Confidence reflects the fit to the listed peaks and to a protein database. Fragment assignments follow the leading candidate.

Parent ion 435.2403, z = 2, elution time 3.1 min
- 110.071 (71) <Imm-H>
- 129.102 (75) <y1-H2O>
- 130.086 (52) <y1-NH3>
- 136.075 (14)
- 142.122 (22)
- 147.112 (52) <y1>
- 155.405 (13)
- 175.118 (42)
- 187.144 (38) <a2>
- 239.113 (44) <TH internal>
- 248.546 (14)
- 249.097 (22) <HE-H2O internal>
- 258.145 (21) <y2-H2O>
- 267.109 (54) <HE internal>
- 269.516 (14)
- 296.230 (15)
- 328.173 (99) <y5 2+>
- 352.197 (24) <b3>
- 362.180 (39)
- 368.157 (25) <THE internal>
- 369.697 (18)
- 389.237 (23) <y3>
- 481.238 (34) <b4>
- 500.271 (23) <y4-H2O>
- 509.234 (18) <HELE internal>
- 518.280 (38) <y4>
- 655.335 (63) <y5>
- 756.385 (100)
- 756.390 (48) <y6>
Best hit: LTHELEK
Match confidence: 95%
PTMs: none
Intensity explained: 74%
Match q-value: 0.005
Measured neutral mass: 868.466 Da

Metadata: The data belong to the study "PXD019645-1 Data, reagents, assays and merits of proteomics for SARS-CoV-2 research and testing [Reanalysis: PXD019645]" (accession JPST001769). Proteolysis was carried out with trypsin. Instrument | Orbitrap Fusion Lumos.